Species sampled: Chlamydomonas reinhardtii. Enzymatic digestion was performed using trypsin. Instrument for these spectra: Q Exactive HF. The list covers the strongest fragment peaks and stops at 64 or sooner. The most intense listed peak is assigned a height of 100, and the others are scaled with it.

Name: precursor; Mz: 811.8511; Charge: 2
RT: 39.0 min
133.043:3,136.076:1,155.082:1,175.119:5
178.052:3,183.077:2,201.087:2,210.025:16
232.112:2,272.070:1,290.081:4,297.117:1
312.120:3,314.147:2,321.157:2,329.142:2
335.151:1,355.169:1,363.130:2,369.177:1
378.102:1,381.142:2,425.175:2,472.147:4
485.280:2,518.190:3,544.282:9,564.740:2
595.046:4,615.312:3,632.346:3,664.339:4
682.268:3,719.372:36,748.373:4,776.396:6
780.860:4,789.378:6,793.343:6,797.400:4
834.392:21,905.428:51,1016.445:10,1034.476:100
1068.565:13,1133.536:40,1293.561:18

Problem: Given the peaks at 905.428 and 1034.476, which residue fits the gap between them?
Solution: The spacing of 129.048 matches glutamate (E), whose residue mass is 129.043.

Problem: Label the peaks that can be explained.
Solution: 632.346 y6+, 719.372 y7+, 834.392 y8+, 905.428 y9+, 1034.476 y10+, 1133.536 y11+, 1293.561 y12+, 201.087 b2+, 615.312 y6-NH3+, 1016.445 y10-H2O+, 183.077 b2-H2O+, 312.120 b3-H2O+, 472.147 b4-H2O+, 272.070 int. EC(+57.02)-H2O, 290.081 int. EC(+57.02), 518.190 int. EC(+57.02)VE, 133.043 imm C(cam)

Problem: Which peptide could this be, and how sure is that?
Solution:
- EAEC(+57.02)VEADSGRLASE, 99%

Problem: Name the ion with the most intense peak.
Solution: m/z 1034.476 is assigned as y10+, that is, the last 10 residues (EADSGRLASE), charge 1+.

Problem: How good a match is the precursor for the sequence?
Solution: Against the calculated m/z of 811.8518, the error is -0.8 ppm.

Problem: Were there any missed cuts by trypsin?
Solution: 1 left uncut: after R11.

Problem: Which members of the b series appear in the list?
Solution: b2.